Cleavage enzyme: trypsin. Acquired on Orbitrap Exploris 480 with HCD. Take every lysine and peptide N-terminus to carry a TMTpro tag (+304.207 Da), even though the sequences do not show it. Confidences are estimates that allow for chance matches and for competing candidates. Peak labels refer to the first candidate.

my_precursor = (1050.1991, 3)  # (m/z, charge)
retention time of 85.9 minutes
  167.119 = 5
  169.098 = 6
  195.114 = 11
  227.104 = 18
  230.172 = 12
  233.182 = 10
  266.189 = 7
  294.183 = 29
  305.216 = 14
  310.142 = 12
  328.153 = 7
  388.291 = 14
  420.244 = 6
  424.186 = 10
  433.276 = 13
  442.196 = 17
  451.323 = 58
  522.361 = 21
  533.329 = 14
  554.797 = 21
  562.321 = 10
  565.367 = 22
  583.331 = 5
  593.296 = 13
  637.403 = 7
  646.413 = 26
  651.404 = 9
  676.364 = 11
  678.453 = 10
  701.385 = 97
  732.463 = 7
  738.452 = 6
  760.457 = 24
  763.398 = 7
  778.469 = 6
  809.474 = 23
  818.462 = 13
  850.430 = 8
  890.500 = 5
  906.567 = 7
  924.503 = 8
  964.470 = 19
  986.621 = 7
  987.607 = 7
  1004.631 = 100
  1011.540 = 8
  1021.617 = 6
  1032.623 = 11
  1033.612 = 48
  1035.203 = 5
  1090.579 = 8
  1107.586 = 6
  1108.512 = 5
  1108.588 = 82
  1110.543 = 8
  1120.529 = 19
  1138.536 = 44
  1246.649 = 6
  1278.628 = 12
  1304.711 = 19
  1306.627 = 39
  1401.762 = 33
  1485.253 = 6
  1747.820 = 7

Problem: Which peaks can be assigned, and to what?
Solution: 701.385 (y11^2); 1108.588 (y8); 451.323 (y1); 1138.536 (b8); 1306.627 (b10); 1401.762 (y11); 294.183 (internal-PPV); 809.474 (y5); 554.797 (y8^2); 522.361 (y2); 1120.529 (b8-H2O); 964.470 (b6); 1304.711 (y10); 227.104 (internal-PE); 442.196 (internal-PETN); 305.216 (cleaved tag); 433.276 (b1); 593.296 (internal-PPVPSD); 310.142 (internal-PET-H2O); 1278.628 (a10); 195.114 (internal-PP); 676.364 (b3); 562.321 (b2); 651.404 (y3); 1110.543 (a8); 924.503 (y6); 1011.540 (y7); 850.430 (b5); 1090.579 (y8-H2O); 763.398 (b4); 328.153 (internal-PET); 1747.820 (b14); 169.098 (internal-PA); 167.119 (internal-PP-CO)

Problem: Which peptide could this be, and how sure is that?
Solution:
  QENSSNSSPAPETNPPVPSDGTEAK	confident, 99%